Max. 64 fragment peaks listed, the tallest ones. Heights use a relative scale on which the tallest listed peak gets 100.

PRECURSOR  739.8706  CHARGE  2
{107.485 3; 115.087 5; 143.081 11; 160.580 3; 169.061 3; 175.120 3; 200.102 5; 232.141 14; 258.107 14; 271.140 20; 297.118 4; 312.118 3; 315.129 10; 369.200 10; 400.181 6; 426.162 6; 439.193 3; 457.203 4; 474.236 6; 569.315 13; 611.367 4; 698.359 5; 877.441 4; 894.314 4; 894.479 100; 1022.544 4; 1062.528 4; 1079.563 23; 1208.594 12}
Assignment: AAQEGQPVESLHGR (confident)
Chemical formula: C61H99N21O22
Theoretical neutral mass: 1477.7274 Da
Mass error: -0.5 ppm
Share of listed intensity explained: 88%
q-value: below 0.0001
Order taken from the database: P7-V8, S10-L11
Fragment annotation: 175.120 -> y1, 232.141 -> y2, 369.200 -> y3, 569.315 -> y5, 698.359 -> y6, 894.479 -> y8, 1022.544 -> y9, 1079.563 -> y10, 1208.594 -> y11, 143.081 -> b2, 271.140 -> b3, 400.181 -> b4, 457.203 -> b5, 1062.528 -> y10-NH3, 439.193 -> b5-H2O, 115.087 -> a2, 200.102 -> AQ internal, 258.107 -> QE internal, 297.118 -> QEG-H2O internal, 315.129 -> QEG internal

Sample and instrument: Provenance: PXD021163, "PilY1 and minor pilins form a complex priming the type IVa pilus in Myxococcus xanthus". Derived from Myxococcus xanthus DK 1622. Sample conditions: strain: DK1622 derivative. The digesting enzyme was trypsin. Acquisition was done on Q Exactive.